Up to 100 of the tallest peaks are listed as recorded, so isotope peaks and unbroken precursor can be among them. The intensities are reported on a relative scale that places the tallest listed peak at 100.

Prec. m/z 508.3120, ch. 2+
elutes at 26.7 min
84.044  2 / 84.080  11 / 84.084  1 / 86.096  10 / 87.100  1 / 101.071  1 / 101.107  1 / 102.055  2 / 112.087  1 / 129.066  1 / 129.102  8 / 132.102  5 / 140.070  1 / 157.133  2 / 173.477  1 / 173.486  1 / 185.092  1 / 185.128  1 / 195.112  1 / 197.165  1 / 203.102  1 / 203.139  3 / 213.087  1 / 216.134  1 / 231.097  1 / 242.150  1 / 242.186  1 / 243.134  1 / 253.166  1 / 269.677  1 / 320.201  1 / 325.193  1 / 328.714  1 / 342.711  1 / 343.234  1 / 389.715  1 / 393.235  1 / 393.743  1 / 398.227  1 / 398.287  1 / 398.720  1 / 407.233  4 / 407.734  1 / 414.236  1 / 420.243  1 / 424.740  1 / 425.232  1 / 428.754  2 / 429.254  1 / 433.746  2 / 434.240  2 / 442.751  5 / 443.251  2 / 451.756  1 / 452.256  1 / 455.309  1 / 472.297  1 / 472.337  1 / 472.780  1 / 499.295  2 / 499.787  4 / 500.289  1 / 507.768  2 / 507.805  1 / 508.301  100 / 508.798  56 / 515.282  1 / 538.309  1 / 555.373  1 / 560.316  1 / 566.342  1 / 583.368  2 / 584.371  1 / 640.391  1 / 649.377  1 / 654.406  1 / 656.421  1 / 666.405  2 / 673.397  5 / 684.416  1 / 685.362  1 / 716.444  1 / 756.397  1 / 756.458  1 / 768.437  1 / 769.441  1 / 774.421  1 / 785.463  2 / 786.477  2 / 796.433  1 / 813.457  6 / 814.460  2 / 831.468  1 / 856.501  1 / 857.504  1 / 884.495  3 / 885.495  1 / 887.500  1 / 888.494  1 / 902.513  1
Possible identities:
* KLTPTSKQL (moderate)
Neutral mass: 1014.609 Da
Interpreted peaks: [(84.044, "imm Q-NH3"), (84.080, "imm K-NH3"), (86.096, "imm L/I"), (87.100, "imm L/I iso1"), (101.071, "imm Q"), (101.107, "a1"), (132.102, "y1"), (242.150, "y2-H2O"), (242.186, "b2"), (243.134, "y2-NH3"), (343.234, "b3"), (673.397, "y6"), (756.458, "b7")]

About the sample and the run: Sample source (organism): Homo sapiens. The sample: run type: fraction series; strain: SK-N-MC expressing HLA-A*02:01; material: cells; health: Ewing sarcoma; treatment: interferon gamma; dose: 100 IU/mL; time: 24 h; extract: HLA class I peptides (bb7.2 immunoprecipitation); fraction: 2. No protease was added before measurement. MS/MS on Orbitrap Fusion, fragmentation by HCD.